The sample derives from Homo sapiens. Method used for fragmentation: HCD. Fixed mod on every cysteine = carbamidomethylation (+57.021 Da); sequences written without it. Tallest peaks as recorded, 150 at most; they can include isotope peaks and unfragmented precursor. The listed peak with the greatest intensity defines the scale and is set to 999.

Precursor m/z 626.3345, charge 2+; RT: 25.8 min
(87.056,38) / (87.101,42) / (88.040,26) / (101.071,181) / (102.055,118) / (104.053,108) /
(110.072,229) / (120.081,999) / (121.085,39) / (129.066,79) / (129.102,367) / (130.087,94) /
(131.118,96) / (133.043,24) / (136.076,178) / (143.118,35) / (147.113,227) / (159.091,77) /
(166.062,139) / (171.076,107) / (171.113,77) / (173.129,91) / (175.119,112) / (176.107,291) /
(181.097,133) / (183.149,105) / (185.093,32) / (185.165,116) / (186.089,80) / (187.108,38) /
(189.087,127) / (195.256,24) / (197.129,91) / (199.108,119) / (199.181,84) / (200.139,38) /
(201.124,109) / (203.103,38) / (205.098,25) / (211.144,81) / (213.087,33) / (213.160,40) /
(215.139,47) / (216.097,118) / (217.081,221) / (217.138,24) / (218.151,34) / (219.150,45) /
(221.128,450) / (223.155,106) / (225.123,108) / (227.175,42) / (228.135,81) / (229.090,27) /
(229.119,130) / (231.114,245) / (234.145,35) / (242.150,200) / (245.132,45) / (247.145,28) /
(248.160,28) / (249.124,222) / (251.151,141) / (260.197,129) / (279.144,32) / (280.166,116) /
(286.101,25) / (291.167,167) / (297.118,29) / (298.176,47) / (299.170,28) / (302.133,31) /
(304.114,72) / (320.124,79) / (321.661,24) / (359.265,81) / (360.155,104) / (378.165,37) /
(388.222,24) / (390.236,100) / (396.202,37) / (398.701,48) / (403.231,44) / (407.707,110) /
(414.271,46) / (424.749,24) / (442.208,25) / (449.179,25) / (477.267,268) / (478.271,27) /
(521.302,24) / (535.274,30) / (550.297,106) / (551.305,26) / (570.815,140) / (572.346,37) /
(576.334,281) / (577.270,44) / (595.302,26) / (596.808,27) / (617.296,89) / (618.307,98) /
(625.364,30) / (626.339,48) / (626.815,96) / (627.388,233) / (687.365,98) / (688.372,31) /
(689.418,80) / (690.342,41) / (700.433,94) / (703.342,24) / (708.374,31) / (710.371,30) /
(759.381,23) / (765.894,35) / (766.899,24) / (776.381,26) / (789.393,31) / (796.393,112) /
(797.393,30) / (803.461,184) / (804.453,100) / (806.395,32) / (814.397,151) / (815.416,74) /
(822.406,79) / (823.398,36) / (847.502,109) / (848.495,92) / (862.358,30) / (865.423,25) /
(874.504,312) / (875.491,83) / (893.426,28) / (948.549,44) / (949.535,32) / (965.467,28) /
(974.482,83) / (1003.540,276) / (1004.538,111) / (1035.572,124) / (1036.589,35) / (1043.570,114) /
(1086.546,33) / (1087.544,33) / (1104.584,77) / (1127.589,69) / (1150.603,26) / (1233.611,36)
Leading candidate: FTEANLVSVGSK, probability 99%
PTMs: none
Molecular formula: C55H90N14O19
Share of listed intensity explained: 36%
Bond coverage: 11 of 11
Protein match: Midasin (MDN1, Q9NU22)
Taxon: Homo sapiens
Stretches of unproven order: none
Annotation: 147.113 [y1] | 234.145 [y2] | 291.167 [y3] | 390.236 [y4] | 477.267 [y5] | 576.334 [y6] | 689.418 [y7] | 803.461 [y8] | 874.504 [y9] | 1003.540 [y10] | 1104.584 [y11] | 249.124 [b2] | 378.165 [b3] | 129.102 [y1-H2O] | 130.087 [y1-NH3] | 231.114 [b2-H2O] | 360.155 [b3-H2O] | 221.128 [a2] | 299.170 [int(ANL)] | 302.133 [int(TEA)] | 87.056 [Imm-N] | 102.055 [Imm-E] | 120.081 [Imm-F] | 121.085 [Imm-F 13C] | 478.271 [y5 13C] | 1004.538 [y10 13C]